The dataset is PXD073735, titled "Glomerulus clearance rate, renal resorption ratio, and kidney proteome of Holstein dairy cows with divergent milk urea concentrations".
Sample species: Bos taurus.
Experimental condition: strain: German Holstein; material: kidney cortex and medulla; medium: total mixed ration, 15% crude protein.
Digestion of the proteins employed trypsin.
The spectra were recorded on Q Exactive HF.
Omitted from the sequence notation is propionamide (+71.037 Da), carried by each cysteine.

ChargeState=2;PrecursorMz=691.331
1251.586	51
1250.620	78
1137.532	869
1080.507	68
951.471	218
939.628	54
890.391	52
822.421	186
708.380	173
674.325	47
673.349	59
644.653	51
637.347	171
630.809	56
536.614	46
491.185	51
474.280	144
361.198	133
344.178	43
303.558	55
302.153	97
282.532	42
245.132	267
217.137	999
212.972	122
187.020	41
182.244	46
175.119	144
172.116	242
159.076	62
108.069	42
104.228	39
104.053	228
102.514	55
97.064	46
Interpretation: MLGEENAYLWR
Reliability: firm, 99%
Chemical formula: C62H92N16O18S; Theoretical neutral mass: 1380.6496 Da; Share of listed intensity explained: 75%; Measured neutral mass: 1380.647 Da; Stretches of unproven order: none
Peak labels:
104.05 → imm. M
175.12 → y1+
217.14 → a2+
245.13 → b2+
302.15 → b3+
344.18 → y2-NH3+
361.20 → y2+
474.28 → y3+
637.35 → y4+
708.38 → y5+
822.42 → y6+
951.47 → y7+
1080.51 → y8+
1137.53 → y9+
1250.62 → y10+